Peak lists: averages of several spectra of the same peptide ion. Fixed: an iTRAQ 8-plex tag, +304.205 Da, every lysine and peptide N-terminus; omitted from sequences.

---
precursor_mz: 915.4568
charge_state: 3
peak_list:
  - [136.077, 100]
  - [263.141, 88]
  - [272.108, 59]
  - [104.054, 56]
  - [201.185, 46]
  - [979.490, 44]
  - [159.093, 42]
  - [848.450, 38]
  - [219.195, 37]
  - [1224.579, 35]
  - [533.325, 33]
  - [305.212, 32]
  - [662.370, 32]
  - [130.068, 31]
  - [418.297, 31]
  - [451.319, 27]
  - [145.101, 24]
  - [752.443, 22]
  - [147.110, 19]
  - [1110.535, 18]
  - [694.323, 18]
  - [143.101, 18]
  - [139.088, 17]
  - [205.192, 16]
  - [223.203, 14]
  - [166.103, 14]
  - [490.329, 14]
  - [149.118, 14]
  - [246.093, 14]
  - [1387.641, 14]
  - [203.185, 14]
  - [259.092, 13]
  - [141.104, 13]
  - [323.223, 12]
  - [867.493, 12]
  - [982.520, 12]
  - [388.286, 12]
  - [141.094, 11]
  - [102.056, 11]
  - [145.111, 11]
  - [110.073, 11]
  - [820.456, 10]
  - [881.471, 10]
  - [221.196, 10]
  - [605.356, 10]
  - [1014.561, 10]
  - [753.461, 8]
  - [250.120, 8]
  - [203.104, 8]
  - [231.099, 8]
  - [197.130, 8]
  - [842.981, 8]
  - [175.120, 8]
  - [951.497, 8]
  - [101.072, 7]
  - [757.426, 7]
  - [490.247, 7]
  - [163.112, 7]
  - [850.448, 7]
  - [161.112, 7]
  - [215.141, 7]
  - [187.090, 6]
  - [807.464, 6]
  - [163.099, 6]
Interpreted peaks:
263.141,y2 +PF
867.493,y5 +DGK
1014.561,y6 +F
418.297,b1 +I
533.325,b2 +D
662.370,b3 +E
848.450,b4 +W
979.490,b5 +M
1110.535,b6 +M
1224.579,b7 +N
1387.641,b8 +Y
820.456,a4
951.497,a5
197.130,int(LT-H2O)
203.104,int(TE-CO)
215.141,int(LT)
231.099,int(TE)
246.093,int(MN)
490.329,int(GK)
605.356,int(DGK)
102.056,immonium E
104.054,immonium M
136.077,immonium Y
159.093,immonium W
305.212,intact tag
Candidate sequences: {"IDEWMMNYLTEFDGKPF": "99%"}
PTMs: only the fixed ones
Chemical formula: C113[13C]14H186N26[15N]2O35S2
Calculated mass: 2743.3487 Da
Cleavages seen: 11 of 16
Source protein: Chaperone protein HtpG (htpG, P0A6Z3)
Protein positions: 464-480
Organism: Escherichia coli

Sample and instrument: The sample under study is from Escherichia coli. Tandem mass spectra were obtained by HCD.